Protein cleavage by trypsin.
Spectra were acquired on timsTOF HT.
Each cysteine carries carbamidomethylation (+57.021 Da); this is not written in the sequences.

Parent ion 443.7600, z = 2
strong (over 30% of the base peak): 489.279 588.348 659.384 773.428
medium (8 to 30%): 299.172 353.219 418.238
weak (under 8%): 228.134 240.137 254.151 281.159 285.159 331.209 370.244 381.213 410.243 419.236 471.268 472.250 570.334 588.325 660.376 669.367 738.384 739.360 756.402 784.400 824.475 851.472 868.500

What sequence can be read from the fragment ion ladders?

Precursor at m/z 443.7600 and 2+, hence neutral mass 885.505 Da.

The y series is read from the C-terminus and starts from water plus a proton (19.018):
y ion 331.209: +312.191 = a gap consistent with R + R
y ion 418.238: +87.029 = S
y ion 489.279: +71.041 = A
y ion 588.348: +99.069 = V
y ion 659.384: +71.036 = A
y ion 773.428: +114.044 = N
The gap from the last y ion to the whole peptide (MH+) is 113.08, which corresponds to L/I

Series: b; read from: N-terminus; start: a proton (1.007):
b2 228.134: +227.127 = tentatively A + R, or L/I + N, or Q + V, order unknown
b3 299.172: +71.038 = A

Partial sequence: LNAVAS<gap 312.191>. Each L may be isoleucine.

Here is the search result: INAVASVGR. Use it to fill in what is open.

VGR accounts for the 312.191 gap (calc. 312.191).
Peptide mass: 885.503 Da (calculated).

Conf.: almost certain, 99%
Assigned peaks:
331.209,y3+
418.238,y4+
489.279,y5+
588.348,y6+
659.384,y7+
773.428,y8+
228.134,b2+
299.172,b3+
471.268,y5-H2O+
472.250,y5-NH3+
570.334,y6-H2O+
756.402,y8-NH3+
281.159,b3-H2O+
381.213,b4-NH3+